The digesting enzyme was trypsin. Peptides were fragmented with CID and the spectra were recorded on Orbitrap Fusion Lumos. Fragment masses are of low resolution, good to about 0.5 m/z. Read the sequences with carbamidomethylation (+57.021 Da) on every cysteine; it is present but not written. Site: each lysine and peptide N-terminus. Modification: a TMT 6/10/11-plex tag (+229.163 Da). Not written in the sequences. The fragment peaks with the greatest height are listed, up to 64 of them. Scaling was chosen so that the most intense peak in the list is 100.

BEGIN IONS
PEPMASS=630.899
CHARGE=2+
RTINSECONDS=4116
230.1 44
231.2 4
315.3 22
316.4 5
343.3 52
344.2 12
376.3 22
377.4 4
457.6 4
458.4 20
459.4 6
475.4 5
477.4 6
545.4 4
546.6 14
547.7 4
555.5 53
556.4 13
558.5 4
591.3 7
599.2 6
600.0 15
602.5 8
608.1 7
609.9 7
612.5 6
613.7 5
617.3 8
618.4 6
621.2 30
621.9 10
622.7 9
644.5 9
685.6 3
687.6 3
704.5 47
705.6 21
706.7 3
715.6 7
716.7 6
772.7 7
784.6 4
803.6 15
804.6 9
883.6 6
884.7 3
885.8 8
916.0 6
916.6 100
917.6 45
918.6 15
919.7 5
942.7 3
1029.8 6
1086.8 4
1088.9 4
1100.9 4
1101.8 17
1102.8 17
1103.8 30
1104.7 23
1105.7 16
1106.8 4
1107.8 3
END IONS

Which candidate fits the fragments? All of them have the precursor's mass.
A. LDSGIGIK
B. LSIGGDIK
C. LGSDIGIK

A, namely LDSGIGIK.

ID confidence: 99%
Fragment assignments:
y1 +K: 376.3
y3 +GI: 546.6
y6 +SGI: 803.6
y7 +D: 918.6
b1 +L: 343.3
b2 +D: 458.4
b3 +S: 545.4
b4 +G: 602.5
b5 +I: 715.6
a1: 315.3
precursor-H2O²⁺: 621.9
y1 M+1: 377.4
b2 M+1: 459.4
y3 M+1: 547.7
y6 M+1: 804.6
y7 M+1: 919.7